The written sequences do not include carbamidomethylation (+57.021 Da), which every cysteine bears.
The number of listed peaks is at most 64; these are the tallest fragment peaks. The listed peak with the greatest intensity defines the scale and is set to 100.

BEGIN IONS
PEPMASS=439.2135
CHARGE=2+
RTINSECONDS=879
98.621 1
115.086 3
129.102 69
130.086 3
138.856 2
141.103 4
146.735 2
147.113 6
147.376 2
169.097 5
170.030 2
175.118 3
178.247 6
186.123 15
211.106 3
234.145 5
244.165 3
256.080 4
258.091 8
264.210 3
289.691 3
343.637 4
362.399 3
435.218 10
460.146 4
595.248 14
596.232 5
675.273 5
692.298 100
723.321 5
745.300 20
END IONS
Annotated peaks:
147.113: y1 +K
234.145: y2 +S
435.218: y4 +SN
595.248: y5 +C
692.298: y6 +P
186.123: b2 +GK
129.102: y1-H2O
130.086: y1-NH3
675.273: y6-NH3
169.097: b2-NH3
258.091: int(PC)
Proposed sequence: GKPCSNSK [99%]
Chemical formula: C34H60N12O13S
Theoretical neutral mass: 876.4124 Da
Error: +0.1 ppm
Matched intensity: 74%
Bond coverage: 5 of 7
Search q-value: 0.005
Protein match: Cytosol aminopeptidase domain-containing protein (g.36720, A0A1B6EUW7)
Position in protein: 290-297
Residues the ladder does not order: G1-K2, S5-N6

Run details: The sample: organism: Cuerna striata; material: spermatostyles (pooled from several males); extract: SDS-PAGE gel slice, in-gel tryptic digest; fraction: gel slice 2. Protein digestion was performed with trypsin. Acquired on Orbitrap Fusion Lumos.